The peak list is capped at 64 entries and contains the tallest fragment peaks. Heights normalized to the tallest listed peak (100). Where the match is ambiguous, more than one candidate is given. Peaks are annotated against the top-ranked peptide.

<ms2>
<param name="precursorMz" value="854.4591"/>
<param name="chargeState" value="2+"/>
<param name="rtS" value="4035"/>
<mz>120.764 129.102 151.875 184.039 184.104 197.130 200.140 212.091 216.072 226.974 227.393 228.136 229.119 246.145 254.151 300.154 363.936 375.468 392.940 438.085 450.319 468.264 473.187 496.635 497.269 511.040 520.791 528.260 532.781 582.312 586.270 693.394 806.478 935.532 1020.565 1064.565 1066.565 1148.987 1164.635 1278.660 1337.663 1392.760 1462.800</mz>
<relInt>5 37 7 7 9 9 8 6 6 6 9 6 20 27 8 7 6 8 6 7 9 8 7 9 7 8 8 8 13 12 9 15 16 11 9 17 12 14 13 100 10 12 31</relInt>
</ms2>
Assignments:
- b(12), 1278.660
- y(2), 246.145
- y(2)-NH3, 229.119
- b(10), 1064.565
- b(8), 806.478
- b(7), 693.394
- b(10)++, 532.781
- internal PV, 197.130
- b(9)++, 468.264
- internal AK, 200.140
- b(3)-NH3, 254.151
- b(5), 497.269
- y(3)-NH3, 300.154
- internal EEVD, 473.187
- y(2)-H2O, 228.136
Possible sequences:
1. AAKPEPVIEEVDLANL [very strong]
Elemental formula: C76H126N18O26; Mass error: -3.2 ppm; Intensity explained: 48%; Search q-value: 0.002; Observed mass: 1706.904 Da; Stretches of unproven order: A1-E5, P6-V7, V11-D12, L13-A14, N15-L16

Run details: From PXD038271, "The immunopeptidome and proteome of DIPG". The specimen is from Homo sapiens. Sample conditions: strain: SU-DIPG35; material: cultured cells; health: diffuse intrinsic pontine glioma; medium: tumor stem medium; extract: HLA-A2 peptide pull-down (BB7.2); method: Q Exactive Plus, nanoLC-MS/MS DDA. Protease: none.